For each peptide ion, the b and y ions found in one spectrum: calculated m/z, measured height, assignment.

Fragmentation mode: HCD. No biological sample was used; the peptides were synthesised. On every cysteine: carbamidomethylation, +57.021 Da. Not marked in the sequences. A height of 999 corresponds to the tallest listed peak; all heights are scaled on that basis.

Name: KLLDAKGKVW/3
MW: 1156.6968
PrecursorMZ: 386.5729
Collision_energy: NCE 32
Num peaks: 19
205.097 742 y1
242.186 86 b2
304.166 514 y2
309.192 371 y5²⁺
344.711 913 y6²⁺
355.270 86 b3
402.224 200 y7²⁺
427.777 57 b8²⁺
432.261 57 y3
458.766 314 y8²⁺
470.297 314 b4
489.282 999 y4
515.308 171 y9²⁺
541.334 57 b5
617.377 257 y5
688.414 114 y6
726.451 57 b7
803.441 200 y7
916.525 57 y8

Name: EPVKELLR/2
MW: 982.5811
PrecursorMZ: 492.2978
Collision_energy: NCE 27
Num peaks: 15
175.119 410 y1
227.103 70 b2
288.203 180 y2
326.171 30 b3
329.716 340 y5²⁺
379.250 340 y6²⁺
401.287 529 y3
427.777 939 y7²⁺
454.266 20 b4
530.330 999 y4
583.309 10 b5
658.425 619 y5
757.493 300 y6
809.477 30 b7
854.546 20 y7

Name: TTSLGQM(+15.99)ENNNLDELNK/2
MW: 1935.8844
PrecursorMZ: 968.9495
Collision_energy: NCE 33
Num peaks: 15
147.113 483 y1
203.103 193 b2
261.156 999 y2
290.135 226 b3
374.240 612 y3
403.219 64 b4
503.282 548 y4
618.309 677 y5
675.304 64 y11²⁺
731.393 290 y6
845.436 322 y7
959.479 419 y8
1073.522 451 y9
1202.565 419 y10
1349.600 226 y11

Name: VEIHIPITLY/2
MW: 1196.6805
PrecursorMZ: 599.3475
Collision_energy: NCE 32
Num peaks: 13
182.081 380 y1
229.118 60 b2
295.165 190 y2
345.203 20 b6²⁺
452.269 60 b8²⁺
479.261 490 b4
509.297 10 y4
592.345 999 b5
606.350 30 y5
689.398 60 b6
802.482 130 b7
903.530 160 b8
1016.614 30 b9

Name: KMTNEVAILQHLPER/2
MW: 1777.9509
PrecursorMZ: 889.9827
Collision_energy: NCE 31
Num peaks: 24
175.119 250 y1
260.143 71 b2
361.190 71 b3
401.214 785 y3
514.298 250 y4
604.276 143 b5
651.357 357 y5
703.344 214 b6
760.415 321 y13²⁺
774.381 178 b7
779.416 357 y6
825.935 178 y14²⁺
887.466 178 b8
892.500 678 y7
1000.550 71 b9
1005.584 392 y8
1076.621 999 y9
1128.608 71 b10
1175.690 464 y10
1265.667 107 b11
1304.732 214 y11
1378.751 250 b12
1418.775 178 y12
1519.823 250 y13

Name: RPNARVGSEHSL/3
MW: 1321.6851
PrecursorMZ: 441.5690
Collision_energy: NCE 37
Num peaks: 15
110.071 779 imm. H
132.102 120 y1
219.134 140 y2
254.161 20 b2
298.175 30 b5²⁺
356.193 20 y3
368.204 20 b3
376.220 10 b7²⁺
419.736 110 b8²⁺
439.241 30 b4
484.257 999 b9²⁺
552.786 130 b10²⁺
596.302 30 b11²⁺
629.289 20 y6
967.507 30 b9

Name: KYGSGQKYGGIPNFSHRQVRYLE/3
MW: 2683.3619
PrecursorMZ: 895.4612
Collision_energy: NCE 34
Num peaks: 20
148.060 106 y1
292.166 64 b2
349.187 64 b3
436.219 43 b4
621.299 170 b6
749.394 149 b7
773.400 468 y12²⁺
807.436 85 y6
829.942 64 y13²⁺
858.452 149 y14²⁺
886.963 999 y15²⁺
968.495 956 y16²⁺
969.479 446 b9
1032.542 531 y17²⁺
1096.572 106 y18²⁺
1125.082 191 y19²⁺
1139.584 85 b11
1168.598 106 y20²⁺
1197.109 319 y21²⁺
1278.641 128 y22²⁺

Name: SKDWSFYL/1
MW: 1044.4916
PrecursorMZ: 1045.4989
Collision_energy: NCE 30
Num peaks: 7
216.134 609 b2
295.165 240 y2
331.161 999 b3
517.241 639 b4
604.273 599 b5
751.341 759 b6
914.404 719 b7

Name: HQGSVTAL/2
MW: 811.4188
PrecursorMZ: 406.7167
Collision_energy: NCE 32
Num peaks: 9
132.102 999 y1
203.139 450 y2
266.125 480 b2
305.651 70 b6²⁺
323.146 90 b3
410.178 519 b4
509.247 240 b5
610.294 260 b6
681.331 150 b7